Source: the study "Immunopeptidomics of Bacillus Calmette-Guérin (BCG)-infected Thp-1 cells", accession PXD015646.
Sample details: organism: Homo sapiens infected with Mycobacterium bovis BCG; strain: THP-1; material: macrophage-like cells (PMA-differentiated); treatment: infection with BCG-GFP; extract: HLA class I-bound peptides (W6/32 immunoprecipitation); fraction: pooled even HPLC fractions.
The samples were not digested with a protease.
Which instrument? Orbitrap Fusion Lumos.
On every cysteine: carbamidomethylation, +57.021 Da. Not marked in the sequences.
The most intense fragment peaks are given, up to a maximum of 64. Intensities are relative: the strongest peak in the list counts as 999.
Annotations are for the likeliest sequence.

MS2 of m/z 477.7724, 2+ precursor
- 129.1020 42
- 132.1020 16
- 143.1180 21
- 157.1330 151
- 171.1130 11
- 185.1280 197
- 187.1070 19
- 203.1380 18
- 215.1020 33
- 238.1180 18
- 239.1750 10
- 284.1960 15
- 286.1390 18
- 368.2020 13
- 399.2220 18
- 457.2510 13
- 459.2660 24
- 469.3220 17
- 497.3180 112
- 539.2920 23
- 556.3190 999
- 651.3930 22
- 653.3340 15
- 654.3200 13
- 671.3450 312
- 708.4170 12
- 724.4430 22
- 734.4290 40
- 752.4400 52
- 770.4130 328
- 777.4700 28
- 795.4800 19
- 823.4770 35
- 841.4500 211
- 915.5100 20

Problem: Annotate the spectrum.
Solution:
a2 157.1330
y2-H2O 171.1130
b2 185.1280
internal-VD-CO 187.1070
internal-VD 215.1020
b3 284.1960
internal-AVD 286.1390
internal-PNR 368.2020
b4 399.2220
y4 459.2660
y5-NH3 539.2920
y5 556.3190
y6-H2O 653.3340
y6-NH3 654.3200
y6 671.3450
y7 770.4130
y8 841.4500

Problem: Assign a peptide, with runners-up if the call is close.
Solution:
1. LAVDPNRAV - probable

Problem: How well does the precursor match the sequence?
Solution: Against the calculated m/z of 477.7720, the error is +0.9 ppm.